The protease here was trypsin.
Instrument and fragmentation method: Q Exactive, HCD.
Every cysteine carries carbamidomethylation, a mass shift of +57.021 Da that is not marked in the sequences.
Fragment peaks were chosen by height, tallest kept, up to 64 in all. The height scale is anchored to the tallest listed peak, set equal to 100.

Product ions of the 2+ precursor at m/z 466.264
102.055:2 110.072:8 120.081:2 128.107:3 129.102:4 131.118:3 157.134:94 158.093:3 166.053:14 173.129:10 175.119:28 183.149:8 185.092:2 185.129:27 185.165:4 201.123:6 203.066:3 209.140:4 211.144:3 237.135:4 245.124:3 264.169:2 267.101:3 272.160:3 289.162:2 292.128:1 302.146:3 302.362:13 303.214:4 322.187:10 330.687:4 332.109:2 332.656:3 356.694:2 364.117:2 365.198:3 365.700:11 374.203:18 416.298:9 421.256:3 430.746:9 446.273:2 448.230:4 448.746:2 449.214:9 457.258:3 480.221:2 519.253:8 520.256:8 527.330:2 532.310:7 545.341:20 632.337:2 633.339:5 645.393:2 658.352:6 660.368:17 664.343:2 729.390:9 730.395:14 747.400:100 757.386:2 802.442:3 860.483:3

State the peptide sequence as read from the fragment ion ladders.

Precursor neutral mass is 930.513 Da (m/z 466.264, charge state 2+).

y fragments, read from the C-terminus, starting with one water and one proton (19.018):
y1 175.119: +156.101 = R
y2 303.214: +128.095 = K
y3 416.298: +113.084 = L/I
y4 545.341: +129.043 = E
y5 660.368: +115.027 = D
y6 747.400: +87.032 = S
y7 860.483: +113.083 = L/I
Step from the last y ion to MH+: 71.04 = A

Start at 1.007 (a proton) and follow the b series from the N-terminus:
b2 185.129: +184.122 = a gap (could be A + L/I, in either order)
b3 272.160: +87.031 = S

The peptide matched here is ALSDEIKR; its mass is calculated as 930.513 Da. Note that the steps do not separate L from I.

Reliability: firm
Fragment ions: 102.055 (imm(E)), 157.134 (a2), 158.093 (y1-17), 173.129 (internal-LS-28), 175.119 (y1), 185.129 (b2), 201.123 (internal-LS), 203.066 (internal-SD), 264.169 (y4-18(2+)), 272.160 (b3), 303.214 (y2), 330.687 (y5(2+)), 332.109 (internal-SDE), 365.198 (y6-18(2+)), 374.203 (y6(2+)), 416.298 (y3), 430.746 (y7(2+)), 457.258 (prec-18(2+)), 527.330 (y4-18), 545.341 (y4), 660.368 (y5), 729.390 (y6-18), 747.400 (y6), 860.483 (y7)